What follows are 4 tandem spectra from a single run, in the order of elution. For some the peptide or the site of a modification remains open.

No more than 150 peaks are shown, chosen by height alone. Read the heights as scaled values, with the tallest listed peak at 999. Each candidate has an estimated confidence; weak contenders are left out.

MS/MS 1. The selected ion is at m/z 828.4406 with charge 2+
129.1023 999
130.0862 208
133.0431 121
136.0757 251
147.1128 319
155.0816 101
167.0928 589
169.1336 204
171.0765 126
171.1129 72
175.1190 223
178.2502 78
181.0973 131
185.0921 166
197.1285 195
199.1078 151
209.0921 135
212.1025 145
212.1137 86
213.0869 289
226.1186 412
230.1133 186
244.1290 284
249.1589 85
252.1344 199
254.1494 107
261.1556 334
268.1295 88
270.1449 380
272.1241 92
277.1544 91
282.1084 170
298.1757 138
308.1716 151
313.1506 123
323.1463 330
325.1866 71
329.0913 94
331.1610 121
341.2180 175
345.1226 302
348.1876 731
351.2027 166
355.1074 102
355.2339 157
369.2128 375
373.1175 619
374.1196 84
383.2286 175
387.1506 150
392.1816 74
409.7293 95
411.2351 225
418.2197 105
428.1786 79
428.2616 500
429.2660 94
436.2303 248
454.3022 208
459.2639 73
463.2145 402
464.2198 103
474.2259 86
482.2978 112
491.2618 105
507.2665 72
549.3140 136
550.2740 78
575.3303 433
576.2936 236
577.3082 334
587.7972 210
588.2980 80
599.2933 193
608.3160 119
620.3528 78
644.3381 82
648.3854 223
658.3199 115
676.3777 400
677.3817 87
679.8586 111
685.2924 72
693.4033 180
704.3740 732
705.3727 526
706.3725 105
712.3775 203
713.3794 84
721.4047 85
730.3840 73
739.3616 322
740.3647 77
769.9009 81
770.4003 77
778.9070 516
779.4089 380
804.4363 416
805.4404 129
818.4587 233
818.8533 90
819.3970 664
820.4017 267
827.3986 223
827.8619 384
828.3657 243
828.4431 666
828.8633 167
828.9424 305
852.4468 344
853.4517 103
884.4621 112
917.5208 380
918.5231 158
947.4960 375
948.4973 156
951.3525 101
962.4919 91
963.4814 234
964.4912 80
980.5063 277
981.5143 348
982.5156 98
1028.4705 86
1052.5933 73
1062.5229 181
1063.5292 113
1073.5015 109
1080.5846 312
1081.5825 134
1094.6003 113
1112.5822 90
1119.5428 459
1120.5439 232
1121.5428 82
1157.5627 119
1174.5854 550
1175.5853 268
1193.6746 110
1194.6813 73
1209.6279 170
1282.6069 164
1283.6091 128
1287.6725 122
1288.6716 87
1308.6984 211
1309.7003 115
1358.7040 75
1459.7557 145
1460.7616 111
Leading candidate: VPTAIH(cam)QLYLDSNK
Conf.: 0.90
Error: -0.7 ppm
Share of listed intensity explained: 53%
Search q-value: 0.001
Protein: Prolargin (PRELP, P51888)
Explained peaks: 129.1023 -> y1-H2O, 130.0862 -> y1-NH3, 136.0757 -> imm(Y), 147.1128 -> y1, 169.1336 -> a2, 197.1285 -> b2, 244.1290 -> y2-NH3, 252.1344 -> int PTA-H2O, 261.1556 -> y2, 270.1449 -> int PTA, 298.1757 -> b3, 331.1610 -> y3-NH3, 341.2180 -> a4, 348.1876 -> y3, 351.2027 -> b4-H2O, 369.2128 -> b4, 383.2286 -> int PTAI, 392.1816 -> int YLD, 436.2303 -> int IH(cam)Q, 454.3022 -> a5, 459.2639 -> b8++, 463.2145 -> y4, 464.2198 -> y4 isotope, 482.2978 -> b5, 507.2665 -> int AIH(cam)Q, 549.3140 -> int IH(cam)QL, 576.2936 -> y5, 577.3082 -> int PTAIH(cam), 587.7972 -> y9++, 588.2980 -> y9++ isotope, 599.2933 -> int H(cam)QLY, 644.3381 -> y10++, 648.3854 -> a6, 676.3777 -> b6, 677.3817 -> b6 isotope, 679.8586 -> y11++, 705.3727 -> int PTAIH(cam)Q, 706.3725 -> int PTAIH(cam)Q isotope, 730.3840 -> y12++, 739.3616 -> y6, 740.3647 -> y6 isotope, 769.9009 -> y13-H2O++, 770.4003 -> y13-H2O++ isotope, 778.9070 -> y13++, 779.4089 -> y13++ isotope, 804.4363 -> b7, 805.4404 -> b7 isotope, 828.4431 -> precursor++, 828.9424 -> precursor++ isotope, 852.4468 -> y7, 853.4517 -> y7 isotope, 917.5208 -> b8, 918.5231 -> b8 isotope, 962.4919 -> y8-H2O, 963.4814 -> y8-NH3, 964.4912 -> y8-NH3 isotope, 980.5063 -> y8, 1052.5933 -> a9, 1080.5846 -> b9, 1081.5825 -> b9 isotope, 1157.5627 -> y9-NH3, 1174.5854 -> y9, 1175.5853 -> y9 isotope, 1193.6746 -> b10, 1194.6813 -> b10 isotope, 1287.6725 -> y10, 1288.6716 -> y10 isotope, 1308.6984 -> b11, 1309.7003 -> b11 isotope, 1358.7040 -> y11, 1459.7557 -> y12, 1460.7616 -> y12 isotope

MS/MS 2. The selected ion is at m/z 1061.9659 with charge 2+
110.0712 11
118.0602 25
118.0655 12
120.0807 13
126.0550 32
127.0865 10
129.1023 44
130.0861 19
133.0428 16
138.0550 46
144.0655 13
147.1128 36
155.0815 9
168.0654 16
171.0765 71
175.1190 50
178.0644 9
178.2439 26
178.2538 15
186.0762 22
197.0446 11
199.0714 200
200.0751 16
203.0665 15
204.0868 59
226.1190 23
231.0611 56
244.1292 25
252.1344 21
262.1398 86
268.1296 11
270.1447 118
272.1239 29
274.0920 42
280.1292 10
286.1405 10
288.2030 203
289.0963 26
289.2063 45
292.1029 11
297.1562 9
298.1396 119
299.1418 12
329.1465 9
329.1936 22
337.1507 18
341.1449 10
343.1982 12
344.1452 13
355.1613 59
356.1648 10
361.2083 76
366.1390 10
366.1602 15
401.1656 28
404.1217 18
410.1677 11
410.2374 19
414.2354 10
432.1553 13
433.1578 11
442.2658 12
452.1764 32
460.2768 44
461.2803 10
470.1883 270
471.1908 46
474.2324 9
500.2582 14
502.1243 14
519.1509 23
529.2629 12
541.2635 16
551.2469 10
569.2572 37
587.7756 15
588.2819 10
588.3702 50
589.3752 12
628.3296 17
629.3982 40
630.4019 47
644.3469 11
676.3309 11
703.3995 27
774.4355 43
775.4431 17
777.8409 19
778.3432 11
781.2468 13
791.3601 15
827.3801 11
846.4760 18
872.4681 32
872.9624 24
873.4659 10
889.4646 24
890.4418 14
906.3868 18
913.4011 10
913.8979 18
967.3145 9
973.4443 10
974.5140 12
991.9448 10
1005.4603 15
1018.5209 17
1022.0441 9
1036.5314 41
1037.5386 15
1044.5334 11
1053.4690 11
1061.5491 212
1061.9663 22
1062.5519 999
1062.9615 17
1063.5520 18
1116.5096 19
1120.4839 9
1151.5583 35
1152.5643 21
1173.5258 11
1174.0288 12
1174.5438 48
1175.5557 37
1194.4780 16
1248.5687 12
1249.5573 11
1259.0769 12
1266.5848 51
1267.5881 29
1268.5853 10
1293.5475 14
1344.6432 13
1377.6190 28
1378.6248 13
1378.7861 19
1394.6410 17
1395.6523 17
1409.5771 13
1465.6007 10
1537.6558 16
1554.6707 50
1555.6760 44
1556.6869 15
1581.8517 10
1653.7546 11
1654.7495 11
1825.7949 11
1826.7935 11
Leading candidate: (+26)-DGVGDVC(cam)QDDFDADKVVDK
Conf.: 0.90
Error: +0.5 ppm
Share of listed intensity explained: 46%
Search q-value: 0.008
Protein: Cartilage oligomeric matrix protein (COMP, P49747)
Explained peaks: 120.0807 -> imm(F), 129.1023 -> y1-H2O, 130.0861 -> y1-NH3, 133.0428 -> imm(C(cam)), 147.1128 -> y1, 171.0765 -> a2, 199.0714 -> b2, 200.0751 -> b2 isotope, 203.0665 -> int DD-CO, 231.0611 -> int DD, 244.1292 -> y2-H2O, 262.1398 -> y2, 270.1447 -> a3, 272.1239 -> int VGD, 280.1292 -> b3-H2O, 289.0963 -> int C(cam)Q, 298.1396 -> b3, 299.1418 -> b3 isotope, 329.1465 -> int GVGD, 337.1507 -> b4-H2O, 343.1982 -> y3-H2O, 355.1613 -> b4, 356.1648 -> b4 isotope, 361.2083 -> y3, 404.1217 -> int C(cam)QD, 414.2354 -> int ADKV, 432.1553 -> int GDVC(cam), 442.2658 -> y4-H2O, 452.1764 -> b5-H2O, 460.2768 -> y4, 461.2803 -> y4 isotope, 470.1883 -> b5, 471.1908 -> b5 isotope, 519.1509 -> int C(cam)QDD, 541.2635 -> a6, 551.2469 -> b6-H2O, 569.2572 -> b6, 588.3702 -> y5, 589.3752 -> y5 isotope, 703.3995 -> y6, 774.4355 -> y7, 775.4431 -> y7 isotope, 777.8409 -> y13++, 778.3432 -> y13++ isotope, 827.3801 -> y14++, 889.4646 -> y8, 913.4011 -> y16++, 913.8979 -> y16++ isotope, 1018.5209 -> y9-H2O, 1036.5314 -> y9, 1037.5386 -> y9 isotope, 1061.9663 -> precursor++, 1151.5583 -> y10, 1152.5643 -> y10 isotope, 1248.5687 -> y11-H2O, 1266.5848 -> y11, 1267.5881 -> y11 isotope, 1268.5853 -> y11 2nd isotope, 1377.6190 -> y12-NH3, 1378.6248 -> y12-NH3 isotope, 1394.6410 -> y12, 1395.6523 -> y12 isotope, 1537.6558 -> y13-NH3, 1554.6707 -> y13, 1555.6760 -> y13 isotope, 1556.6869 -> y13 2nd isotope, 1653.7546 -> y14, 1654.7495 -> y14 isotope, 1825.7949 -> y16, 1826.7935 -> y16 isotope

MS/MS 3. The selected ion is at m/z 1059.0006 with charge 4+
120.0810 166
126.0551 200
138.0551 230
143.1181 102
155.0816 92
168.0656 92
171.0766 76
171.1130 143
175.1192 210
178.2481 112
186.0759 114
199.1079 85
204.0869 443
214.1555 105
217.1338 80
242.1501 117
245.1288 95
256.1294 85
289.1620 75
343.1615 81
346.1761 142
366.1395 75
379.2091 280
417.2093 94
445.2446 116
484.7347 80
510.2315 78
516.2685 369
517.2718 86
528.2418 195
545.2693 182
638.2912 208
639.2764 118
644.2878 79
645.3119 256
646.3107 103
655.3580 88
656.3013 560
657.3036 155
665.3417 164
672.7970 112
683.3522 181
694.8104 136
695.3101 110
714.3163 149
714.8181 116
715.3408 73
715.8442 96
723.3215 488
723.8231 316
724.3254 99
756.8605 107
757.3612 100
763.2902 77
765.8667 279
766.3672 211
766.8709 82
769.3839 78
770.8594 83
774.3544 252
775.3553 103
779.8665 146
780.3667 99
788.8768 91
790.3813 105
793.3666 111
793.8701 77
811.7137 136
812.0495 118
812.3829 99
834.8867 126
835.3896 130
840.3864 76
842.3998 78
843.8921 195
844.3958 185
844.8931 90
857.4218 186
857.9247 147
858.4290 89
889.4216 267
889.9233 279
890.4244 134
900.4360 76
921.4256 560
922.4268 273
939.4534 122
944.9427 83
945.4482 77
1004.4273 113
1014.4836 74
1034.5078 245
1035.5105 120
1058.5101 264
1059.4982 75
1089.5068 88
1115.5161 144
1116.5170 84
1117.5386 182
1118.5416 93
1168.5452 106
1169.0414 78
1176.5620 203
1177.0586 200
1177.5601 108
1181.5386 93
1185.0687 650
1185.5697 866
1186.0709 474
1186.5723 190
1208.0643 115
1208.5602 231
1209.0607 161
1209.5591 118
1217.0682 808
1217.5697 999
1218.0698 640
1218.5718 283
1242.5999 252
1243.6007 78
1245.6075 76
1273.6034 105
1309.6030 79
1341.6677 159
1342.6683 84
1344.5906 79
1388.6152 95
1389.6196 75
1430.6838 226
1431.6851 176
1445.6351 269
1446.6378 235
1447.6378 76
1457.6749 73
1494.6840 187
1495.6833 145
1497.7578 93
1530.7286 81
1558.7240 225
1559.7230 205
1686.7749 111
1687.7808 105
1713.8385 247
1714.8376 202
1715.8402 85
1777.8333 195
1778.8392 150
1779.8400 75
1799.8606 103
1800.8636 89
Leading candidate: TPFVTHPGYDTGN(deam)GIQLPGTSGQQPSVGQQM(ox)IFEEHGFR via the M+1 peak
Conf.: 0.90
Share of listed intensity explained: 73%
Protein: Fibronectin (FN1, P02751)
Explained peaks: 120.0810 -> imm(F), 155.0816 -> int PG, 171.1130 -> a2, 175.1192 -> y1, 199.1079 -> b2, 214.1555 -> int IQ-CO, 217.1338 -> int PF-CO, 242.1501 -> int IQ, 245.1288 -> int PF, 256.1294 -> int PGT, 343.1615 -> int GN(deam)GI, 346.1761 -> b3, 379.2091 -> y3, 445.2446 -> b4, 516.2685 -> y4, 517.2718 -> y4 isotope, 528.2418 -> int PGTSGQ, 645.3119 -> y5, 646.3107 -> y5 isotope, 655.3580 -> a6, 665.3417 -> b6-H2O, 683.3522 -> b6, 694.8104 -> b13++, 695.3101 -> b13++ isotope, 714.3163 -> b14-H2O++, 714.8181 -> b14-H2O++ isotope, 723.3215 -> b14++, 723.8231 -> b14++ isotope, 724.3254 -> b14++ 2nd isotope, 770.8594 -> b15-H2O++, 774.3544 -> y6, 775.3553 -> y6 isotope, 779.8665 -> b15++, 780.3667 -> b15++ isotope, 811.7137 -> y22+++, 812.0495 -> y22+++ isotope, 812.3829 -> y22+++ 2nd isotope, 834.8867 -> b16-H2O++, 835.3896 -> b16-H2O++ isotope, 843.8921 -> b16++, 844.3958 -> b16++ isotope, 844.8931 -> b16++ 2nd isotope, 857.4218 -> y15-CH4SO++, 857.9247 -> y15-CH4SO++ isotope, 858.4290 -> y15-CH4SO++ 2nd isotope, 889.4216 -> y15++, 889.9233 -> y15++ isotope, 890.4244 -> y15++ 2nd isotope, 900.4360 -> b17++, 921.4256 -> y7, 922.4268 -> y7 isotope, 944.9427 -> y16-NH3++, 945.4482 -> y16-NH3++ isotope, 1034.5078 -> y8, 1035.5105 -> y8 isotope, 1089.5068 -> y19++, 1115.5161 -> b10, 1116.5170 -> b10 isotope, 1117.5386 -> y9-CH4SO, 1118.5416 -> y9-CH4SO isotope, 1168.5452 -> y21++, 1169.0414 -> y21++ isotope, 1181.5386 -> y9, 1185.0687 -> y22-CH4SO++, 1185.5697 -> y22-CH4SO++ isotope, 1186.0709 -> y22-CH4SO++ 2nd isotope, 1186.5723 -> y22-CH4SO++ 3rd isotope, 1208.0643 -> y22-H2O++, 1208.5602 -> y22-NH3++, 1209.0607 -> y22-NH3++ isotope, 1209.5591 -> y22-NH3++ 2nd isotope, 1217.0682 -> y22++, 1217.5697 -> y22++ isotope, 1218.0698 -> y22++ 2nd isotope, 1218.5718 -> y22++ 3rd isotope, 1245.6075 -> y10-CH4SO, 1309.6030 -> y10, 1388.6152 -> b13, 1389.6196 -> b13 isotope, 1430.6838 -> y12-CH4SO, 1431.6851 -> y12-CH4SO isotope, 1445.6351 -> b14, 1446.6378 -> b14 isotope, 1447.6378 -> b14 2nd isotope, 1494.6840 -> y12, 1495.6833 -> y12 isotope, 1530.7286 -> a15, 1558.7240 -> b15, 1559.7230 -> b15 isotope, 1686.7749 -> b16, 1687.7808 -> b16 isotope, 1713.8385 -> y15-CH4SO, 1714.8376 -> y15-CH4SO isotope, 1715.8402 -> y15-CH4SO 2nd isotope, 1777.8333 -> y15, 1778.8392 -> y15 isotope, 1779.8400 -> y15 2nd isotope, 1799.8606 -> b17, 1800.8636 -> b17 isotope

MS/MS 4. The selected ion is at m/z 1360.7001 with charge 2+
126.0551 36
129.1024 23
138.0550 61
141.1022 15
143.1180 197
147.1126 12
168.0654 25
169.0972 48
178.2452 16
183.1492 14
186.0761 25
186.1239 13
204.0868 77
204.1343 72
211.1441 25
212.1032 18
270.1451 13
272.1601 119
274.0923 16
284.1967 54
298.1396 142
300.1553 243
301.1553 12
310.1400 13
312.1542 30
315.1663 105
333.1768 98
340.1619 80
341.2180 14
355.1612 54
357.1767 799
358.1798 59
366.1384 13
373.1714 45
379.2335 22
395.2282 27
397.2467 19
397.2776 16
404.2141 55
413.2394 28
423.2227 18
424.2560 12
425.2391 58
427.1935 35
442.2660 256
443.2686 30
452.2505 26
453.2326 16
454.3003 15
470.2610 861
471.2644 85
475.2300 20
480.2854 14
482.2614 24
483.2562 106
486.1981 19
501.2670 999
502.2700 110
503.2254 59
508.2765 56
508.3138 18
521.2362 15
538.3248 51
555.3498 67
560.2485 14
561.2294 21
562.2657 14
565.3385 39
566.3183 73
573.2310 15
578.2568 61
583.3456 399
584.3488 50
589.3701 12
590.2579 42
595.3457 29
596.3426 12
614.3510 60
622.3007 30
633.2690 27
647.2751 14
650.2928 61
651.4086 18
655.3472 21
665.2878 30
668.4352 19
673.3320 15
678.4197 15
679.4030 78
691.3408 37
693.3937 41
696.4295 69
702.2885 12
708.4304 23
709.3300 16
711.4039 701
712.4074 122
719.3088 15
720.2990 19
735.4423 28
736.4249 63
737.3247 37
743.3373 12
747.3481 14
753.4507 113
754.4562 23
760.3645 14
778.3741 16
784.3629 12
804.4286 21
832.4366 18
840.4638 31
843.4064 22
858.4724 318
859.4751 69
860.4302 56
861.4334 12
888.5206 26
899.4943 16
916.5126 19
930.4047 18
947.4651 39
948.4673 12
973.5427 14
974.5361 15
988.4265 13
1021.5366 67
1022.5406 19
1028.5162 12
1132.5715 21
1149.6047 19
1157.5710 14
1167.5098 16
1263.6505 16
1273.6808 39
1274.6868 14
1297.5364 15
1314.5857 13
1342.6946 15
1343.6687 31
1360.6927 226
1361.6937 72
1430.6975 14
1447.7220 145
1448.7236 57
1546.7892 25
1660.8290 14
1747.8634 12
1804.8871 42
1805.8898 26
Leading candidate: (cam)-LEGLLLGYGSNVSPNQYFPLPAEGK
Conf.: 0.70
Other contenders: other [0.30]
Explained peaks: 129.1024 -> y1-H2O, 141.1022 -> int PA-CO, 143.1180 -> a1, 147.1126 -> y1, 169.0972 -> int PA, 183.1492 -> int PL-CO, 186.1239 -> y2-H2O, 204.1343 -> y2, 211.1441 -> int PL, 212.1032 -> int PN, 272.1601 -> a2, 284.1967 -> int GLL, 298.1396 -> int PAE, 300.1553 -> b2, 301.1553 -> b2 isotope, 315.1663 -> y3-H2O, 333.1768 -> y3, 340.1619 -> int PNQ, 355.1612 -> int PAEG, 357.1767 -> b3, 358.1798 -> b3 isotope, 379.2335 -> int PLPA, 404.2141 -> y4, 413.2394 -> int EGLL, 427.1935 -> int SPNQ, 442.2660 -> a4, 443.2686 -> a4 isotope, 452.2505 -> b4-H2O, 470.2610 -> b4, 471.2644 -> b4 isotope, 483.2562 -> y5-H2O, 501.2670 -> y5, 502.2700 -> y5 isotope, 503.2254 -> int PNQY, 508.2765 -> int PLPAE, 555.3498 -> a5, 565.3385 -> b5-H2O, 583.3456 -> b5, 584.3488 -> b5 isotope, 614.3510 -> y6, 650.2928 -> int PNQYF, 668.4352 -> a6, 678.4197 -> b6-H2O, 693.3937 -> y7-H2O, 696.4295 -> b6, 711.4039 -> y7, 712.4074 -> y7 isotope, 735.4423 -> b7-H2O, 747.3481 -> int PNQYFP, 753.4507 -> b7, 754.4562 -> b7 isotope, 840.4638 -> y8-H2O, 858.4724 -> y8, 859.4751 -> y8 isotope, 888.5206 -> a8, 916.5126 -> b8, 973.5427 -> b9, 1021.5366 -> y9, 1022.5406 -> y9 isotope, 1132.5715 -> y10-NH3, 1149.6047 -> y10, 1273.6808 -> b12, 1274.6868 -> b12 isotope, 1342.6946 -> b13-H2O, 1360.6927 -> precursor++, 1430.6975 -> y13-NH3, 1447.7220 -> y13, 1448.7236 -> y13 isotope, 1546.7892 -> y14, 1660.8290 -> y15, 1747.8634 -> y16, 1804.8871 -> y17, 1805.8898 -> y17 isotope

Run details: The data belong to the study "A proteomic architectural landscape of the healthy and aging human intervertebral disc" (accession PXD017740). Sample origin: Homo sapiens. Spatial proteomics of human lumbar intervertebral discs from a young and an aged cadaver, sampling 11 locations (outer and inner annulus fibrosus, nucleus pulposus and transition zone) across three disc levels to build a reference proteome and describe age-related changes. Sample conditions: material: intervertebral disc; extract: 4M guanidine hydrochloride extract, tryptic peptides; fraction: high pH reversed-phase fraction 2. Cleaved with trypsin. Instrument: Orbitrap Fusion Lumos, HCD.